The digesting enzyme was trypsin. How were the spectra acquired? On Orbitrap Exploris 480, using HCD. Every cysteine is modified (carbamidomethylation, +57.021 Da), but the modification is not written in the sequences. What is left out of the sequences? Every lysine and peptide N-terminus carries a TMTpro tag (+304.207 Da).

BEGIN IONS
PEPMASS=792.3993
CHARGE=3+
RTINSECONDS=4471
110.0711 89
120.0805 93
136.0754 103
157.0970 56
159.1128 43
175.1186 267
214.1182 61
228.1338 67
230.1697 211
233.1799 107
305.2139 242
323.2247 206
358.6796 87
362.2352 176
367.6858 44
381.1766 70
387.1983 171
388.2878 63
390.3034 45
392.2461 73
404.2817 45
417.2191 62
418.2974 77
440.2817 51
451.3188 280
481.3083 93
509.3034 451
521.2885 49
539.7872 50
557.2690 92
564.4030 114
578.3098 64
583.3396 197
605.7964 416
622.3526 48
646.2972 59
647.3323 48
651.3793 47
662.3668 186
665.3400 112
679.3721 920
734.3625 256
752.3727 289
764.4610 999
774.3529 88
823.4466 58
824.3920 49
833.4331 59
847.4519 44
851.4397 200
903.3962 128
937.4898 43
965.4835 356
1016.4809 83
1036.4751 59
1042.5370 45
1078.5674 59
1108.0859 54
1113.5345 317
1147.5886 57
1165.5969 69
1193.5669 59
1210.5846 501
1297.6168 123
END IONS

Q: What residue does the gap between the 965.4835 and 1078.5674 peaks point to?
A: Difference 113.0839, in line with leucine or isoleucine (L/I) (residue mass 113.0841).

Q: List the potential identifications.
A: {"SEGSSVNLSPPLEQCVPDR": "very strong"}

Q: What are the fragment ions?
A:
ion	m/z
y_1	175.1186
int. VN	214.1182
int. NL	228.1338
cleaved tag	305.2139
y_3	387.1983
b_1	392.2461
b_2	521.2885
y_9++	557.2690
b_3	578.3098
y_10++	605.7964
y_5	646.2972
b_4-H2O	647.3323
b_4	665.3400
b_5-H2O	734.3625
b_5	752.3727
y_6	774.3529
a_6	823.4466
b_6-H2O	833.4331
b_6	851.4397
y_7	903.3962
a_7	937.4898
b_7	965.4835
y_8	1016.4809
b_8	1078.5674
y_9	1113.5345
b_9-H2O	1147.5886
b_9	1165.5969
y_10-NH3	1193.5669
y_10	1210.5846
y_11	1297.6168